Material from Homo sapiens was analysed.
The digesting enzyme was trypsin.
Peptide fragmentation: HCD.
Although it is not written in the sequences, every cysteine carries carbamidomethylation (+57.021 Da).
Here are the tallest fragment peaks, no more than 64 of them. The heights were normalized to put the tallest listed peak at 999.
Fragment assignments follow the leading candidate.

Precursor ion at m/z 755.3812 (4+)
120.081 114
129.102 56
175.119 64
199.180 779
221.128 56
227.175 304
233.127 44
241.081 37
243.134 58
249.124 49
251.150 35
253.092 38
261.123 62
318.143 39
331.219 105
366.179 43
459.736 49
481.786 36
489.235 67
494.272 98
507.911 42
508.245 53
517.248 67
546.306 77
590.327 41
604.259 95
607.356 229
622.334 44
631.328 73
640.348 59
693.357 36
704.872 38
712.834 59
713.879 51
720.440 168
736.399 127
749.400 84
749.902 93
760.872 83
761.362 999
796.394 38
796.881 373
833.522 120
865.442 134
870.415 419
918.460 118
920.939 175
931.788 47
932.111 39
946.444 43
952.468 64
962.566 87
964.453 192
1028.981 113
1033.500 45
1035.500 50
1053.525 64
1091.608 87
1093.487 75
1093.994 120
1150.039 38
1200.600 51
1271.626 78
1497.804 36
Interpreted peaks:
175.119: y1 +R
331.219: y2 +R
918.460: y7
459.736: y7^2
517.248: y8^2 +D
712.834: y11^2 +YID
761.362: y12^2 +P
507.911: y12^3
796.881: y13^2 +A
870.415: y14^2 +F
920.939: y15^2 +T
964.453: y16^2 +S
1028.981: y17^2 +E
1093.487: y18^2 +E
1150.039: y19^2 +L
227.175: b2 +II
607.356: b5 +KDH
720.440: b6 +L
833.522: b7 +L
962.566: b8 +E
481.786: b8^2
1091.608: b9 +E
546.306: b9^2
640.348: b11^2 +ST
713.879: b12^2 +F
1497.804: b13 +A
749.400: b13^2
508.245: y8-H2O^2
590.327: b5-NH3
704.872: b12-H2O^2
199.180: a2
221.128: internal-TF-CO
233.127: internal-PY-CO
243.134: internal-LE
249.124: internal-TF
251.150: internal-HL
253.092: internal-DH
261.123: internal-PY
366.179: internal-DHL
489.235: internal-PYID
494.272: internal-IKDH
604.259: internal-PYIDD
120.081: imm. F
749.902: b13^2 iso1
1093.994: y18^2 iso1
Ranked matches:
- IIKDHLLEESTFAPYIDDLSEEQ(+0.98)RR	secure, 99%
Molecular formula: C133H208N34O46
Calculated monoisotopic mass: 3017.4982 Da
Precursor error: -0.8 ppm
Bonds covered: 15 of 24
Protein match: Reticulon-1 (RTN1, Q16799)
Observed mass: 3017.496 Da
Order not fixed by the main ion series: K3-H5, Y15-D17, L19-Q23